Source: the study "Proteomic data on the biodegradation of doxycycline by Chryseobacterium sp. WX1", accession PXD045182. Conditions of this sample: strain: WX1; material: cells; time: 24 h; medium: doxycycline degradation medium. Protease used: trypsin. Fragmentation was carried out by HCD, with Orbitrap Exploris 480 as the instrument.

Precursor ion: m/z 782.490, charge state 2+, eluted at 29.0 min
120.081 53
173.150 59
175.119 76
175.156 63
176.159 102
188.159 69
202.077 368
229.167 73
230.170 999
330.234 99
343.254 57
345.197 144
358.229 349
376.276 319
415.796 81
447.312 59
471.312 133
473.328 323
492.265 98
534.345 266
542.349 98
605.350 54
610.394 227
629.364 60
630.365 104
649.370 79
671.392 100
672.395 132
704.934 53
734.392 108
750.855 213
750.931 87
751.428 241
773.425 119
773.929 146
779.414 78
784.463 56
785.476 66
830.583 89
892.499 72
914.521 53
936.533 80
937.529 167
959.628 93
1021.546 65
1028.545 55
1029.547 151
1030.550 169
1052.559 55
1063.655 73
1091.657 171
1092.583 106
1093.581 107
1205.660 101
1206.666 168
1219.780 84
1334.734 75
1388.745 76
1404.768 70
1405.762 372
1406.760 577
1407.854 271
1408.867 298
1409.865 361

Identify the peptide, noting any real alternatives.
[TMT6plex]-DFLEK[TMT6plex]PK[TMT6plex], confident, 98%

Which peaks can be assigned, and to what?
[(120.081, "immonium F"), (230.170, "intact tag"), (345.197, "b1"), (376.276, "y1"), (471.312, "y4-H2O 2+"), (473.328, "y2"), (492.265, "b2"), (605.350, "b3"), (610.394, "y6 2+"), (734.392, "b4"), (830.583, "y3"), (959.628, "y4"), (1063.655, "a5"), (1091.657, "b5"), (1219.780, "y6")]

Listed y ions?
y1, y2, y3, y4 and y6.

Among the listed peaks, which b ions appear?
b1, b2, b3, b4 and b5.